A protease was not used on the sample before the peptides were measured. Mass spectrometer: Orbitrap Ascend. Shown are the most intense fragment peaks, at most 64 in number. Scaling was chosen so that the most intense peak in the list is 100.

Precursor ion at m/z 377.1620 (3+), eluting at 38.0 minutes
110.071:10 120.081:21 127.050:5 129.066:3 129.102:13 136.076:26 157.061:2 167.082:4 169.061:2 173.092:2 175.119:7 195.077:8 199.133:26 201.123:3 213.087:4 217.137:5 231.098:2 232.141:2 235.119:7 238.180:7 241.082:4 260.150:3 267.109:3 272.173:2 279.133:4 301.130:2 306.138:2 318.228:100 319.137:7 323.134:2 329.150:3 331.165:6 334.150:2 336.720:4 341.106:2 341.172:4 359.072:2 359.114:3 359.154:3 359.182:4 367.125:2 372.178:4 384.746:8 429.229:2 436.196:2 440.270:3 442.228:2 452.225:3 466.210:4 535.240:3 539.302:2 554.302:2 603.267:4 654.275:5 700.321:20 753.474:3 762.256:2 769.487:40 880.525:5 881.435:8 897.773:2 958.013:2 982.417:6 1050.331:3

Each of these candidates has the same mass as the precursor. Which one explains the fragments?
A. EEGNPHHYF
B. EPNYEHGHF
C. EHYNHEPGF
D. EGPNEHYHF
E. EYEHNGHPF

Which one? A, EEGNPHHYF. Count of matched b and y ions: 5 for A, 0 for B, 1 for C, 2 for D and 0 for E.

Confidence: 99%
Ion assignments:
| m/z | ion |
|---|---|
| 329.150 | y2 |
| 466.210 | y3 |
| 603.267 | y4 |
| 700.321 | y5 |
| 436.196 | y7++ |
| 334.150 | y8+++ |
| 982.417 | y8-H2O |
| 241.082 | b2-H2O |
| 231.098 | a2 |
| 372.178 | internal PHH |
| 535.240 | internal PHHY |
| 110.071 | immonium H |
| 120.081 | immonium F |
| 136.076 | immonium Y |